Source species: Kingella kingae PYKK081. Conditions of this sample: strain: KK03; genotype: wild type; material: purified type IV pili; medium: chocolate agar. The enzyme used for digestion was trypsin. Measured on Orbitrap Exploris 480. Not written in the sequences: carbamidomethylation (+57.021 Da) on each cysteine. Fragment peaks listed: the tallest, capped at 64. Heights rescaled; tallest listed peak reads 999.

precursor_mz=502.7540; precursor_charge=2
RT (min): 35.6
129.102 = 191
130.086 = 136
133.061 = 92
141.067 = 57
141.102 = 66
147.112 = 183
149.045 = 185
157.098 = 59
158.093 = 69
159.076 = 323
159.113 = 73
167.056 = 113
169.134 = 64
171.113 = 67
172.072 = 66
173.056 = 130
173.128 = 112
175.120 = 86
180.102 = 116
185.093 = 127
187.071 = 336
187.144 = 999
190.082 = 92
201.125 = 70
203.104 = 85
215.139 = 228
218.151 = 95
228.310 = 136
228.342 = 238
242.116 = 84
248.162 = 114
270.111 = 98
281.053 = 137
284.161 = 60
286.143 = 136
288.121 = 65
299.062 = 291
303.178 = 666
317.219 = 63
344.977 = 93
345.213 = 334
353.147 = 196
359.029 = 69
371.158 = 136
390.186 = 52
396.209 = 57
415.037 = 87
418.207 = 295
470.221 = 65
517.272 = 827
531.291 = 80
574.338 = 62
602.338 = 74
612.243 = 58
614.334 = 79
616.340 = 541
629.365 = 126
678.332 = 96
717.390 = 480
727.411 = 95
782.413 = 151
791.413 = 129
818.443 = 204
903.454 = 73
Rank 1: DATTVVDGAR
Confidence in the match: 99%
Calculated monoisotopic mass: 1003.4934 Da
Precursor error: +0.0 ppm
Explained intensity: 39%
Bonds covered: 7 of 9
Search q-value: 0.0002
Species: Kingella kingae
Assignments: 158.093 y1-NH3, 159.076 a2, 175.120 y1, 187.071 b2, 270.111 b3-H2O, 288.121 b3, 303.178 y3, 371.158 b4-H2O, 418.207 y4, 470.221 b5-H2O, 517.272 y5, 616.340 y6, 717.390 y7, 818.443 y8